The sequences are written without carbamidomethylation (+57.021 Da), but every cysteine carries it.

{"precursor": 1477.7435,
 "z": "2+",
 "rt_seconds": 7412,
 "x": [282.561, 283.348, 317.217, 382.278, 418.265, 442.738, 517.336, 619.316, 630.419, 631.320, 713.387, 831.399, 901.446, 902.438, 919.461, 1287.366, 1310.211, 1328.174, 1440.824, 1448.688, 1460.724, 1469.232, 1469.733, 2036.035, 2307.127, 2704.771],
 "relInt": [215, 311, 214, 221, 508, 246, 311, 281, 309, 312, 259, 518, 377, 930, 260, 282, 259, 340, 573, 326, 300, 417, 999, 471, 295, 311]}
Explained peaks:
* 317.22 = y3
* 418.27 = y4
* 517.34 = y5
* 619.32 = internal PIHAEA
* 630.42 = y6
* 631.32 = b6-NH3
* 831.40 = b8-NH3
* 901.45 = b9-H2O
* 902.44 = b9-NH3
* 919.46 = b9
* 1469.23 = prec-NH3^2
* 1469.73 = prec-NH3^2 13C
* 2036.04 = y18
* 2307.13 = y21
Possible sequences:
  QTAPIHAEAPEFTDMSVEQEILVTGIK, probability 60%
  something else, probability 40%
Precursor neutral mass: 2953.472 Da

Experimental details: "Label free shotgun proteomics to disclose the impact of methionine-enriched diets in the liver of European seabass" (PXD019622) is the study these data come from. In terms of species, the sample is from Dicentrarchus labrax. The sample: material: liver; time: 85 days of feeding. The digestion used trypsin. MS/MS acquired on Q Exactive.